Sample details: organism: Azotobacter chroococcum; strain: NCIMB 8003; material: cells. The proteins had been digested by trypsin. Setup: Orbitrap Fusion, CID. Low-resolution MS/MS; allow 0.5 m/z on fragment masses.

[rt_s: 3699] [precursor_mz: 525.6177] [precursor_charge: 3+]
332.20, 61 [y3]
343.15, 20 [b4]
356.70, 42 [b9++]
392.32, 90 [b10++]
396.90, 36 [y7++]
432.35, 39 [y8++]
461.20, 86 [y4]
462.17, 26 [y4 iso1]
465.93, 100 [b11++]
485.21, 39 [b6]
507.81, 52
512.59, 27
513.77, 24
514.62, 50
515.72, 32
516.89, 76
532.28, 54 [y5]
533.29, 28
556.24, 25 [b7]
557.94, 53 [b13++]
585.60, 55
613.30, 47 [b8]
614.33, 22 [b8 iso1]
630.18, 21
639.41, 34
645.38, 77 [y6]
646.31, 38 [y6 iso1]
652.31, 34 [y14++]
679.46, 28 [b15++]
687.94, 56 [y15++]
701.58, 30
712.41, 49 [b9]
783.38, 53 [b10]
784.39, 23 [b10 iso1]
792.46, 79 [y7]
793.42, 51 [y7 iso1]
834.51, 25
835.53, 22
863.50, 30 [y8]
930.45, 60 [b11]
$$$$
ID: AEAAAAAGVAFLAENAK
Assignment confidence: 0.99
PTMs: none; Molecular formula: C69H111N19O23; Cleavages seen: 13 of 16; Neutral mass: 1573.831 Da; Order not fixed by the main ion series: A1-E2, A16-K17